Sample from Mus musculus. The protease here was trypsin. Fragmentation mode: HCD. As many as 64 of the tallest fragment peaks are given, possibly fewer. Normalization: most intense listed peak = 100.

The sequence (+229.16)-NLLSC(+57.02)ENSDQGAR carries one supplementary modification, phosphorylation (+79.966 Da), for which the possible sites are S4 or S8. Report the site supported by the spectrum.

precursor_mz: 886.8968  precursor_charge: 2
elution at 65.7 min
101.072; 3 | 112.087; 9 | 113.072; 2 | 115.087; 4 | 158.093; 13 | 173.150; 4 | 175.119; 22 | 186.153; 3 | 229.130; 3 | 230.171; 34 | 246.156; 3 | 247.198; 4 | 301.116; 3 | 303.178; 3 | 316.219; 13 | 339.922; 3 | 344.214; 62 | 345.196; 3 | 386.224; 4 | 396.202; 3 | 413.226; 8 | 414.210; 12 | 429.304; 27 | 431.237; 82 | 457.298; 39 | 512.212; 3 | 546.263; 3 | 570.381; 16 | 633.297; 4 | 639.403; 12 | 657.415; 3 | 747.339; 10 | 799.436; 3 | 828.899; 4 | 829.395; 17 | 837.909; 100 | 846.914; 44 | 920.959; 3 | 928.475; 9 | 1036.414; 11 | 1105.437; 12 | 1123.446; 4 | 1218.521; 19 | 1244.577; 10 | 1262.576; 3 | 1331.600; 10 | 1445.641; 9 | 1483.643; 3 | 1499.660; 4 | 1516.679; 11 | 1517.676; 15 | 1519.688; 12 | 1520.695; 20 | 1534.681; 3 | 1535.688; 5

Modification site S4, peptide (+229.16)-NLLS(+79.97)C(+57.02)ENSDQGAR. y6 at 633.297, y7 at 747.339 and y9 at 1036.414 can be explained by S4 but not by S8.

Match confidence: near certain, 99%
Explained peaks: Q immonium = 101.072; R-NH3 immonium = 112.087; y1-NH3 = 158.093; y1 = 175.119; y2-NH3 = 229.130; cleaved tag = 230.171; y2 = 246.156; DQG internal = 301.116; y3 = 303.178; a1 = 316.219; b1 = 344.214; y4-H2O = 413.226; y4-NH3 = 414.210; a2 = 429.304; y4 = 431.237; b2 = 457.298; y5 = 546.263; b3 = 570.381; y6 = 633.297; b4-H3PO4 = 639.403; y7 = 747.339; b5-H3PO4 = 799.436; precursor-H3PO4++ = 837.909; b6-H3PO4 = 928.475; y9 = 1036.414; y10-H3PO4 = 1105.437; y11-H3PO4 = 1218.521; b9-H3PO4 = 1244.577; y12-H3PO4 = 1331.600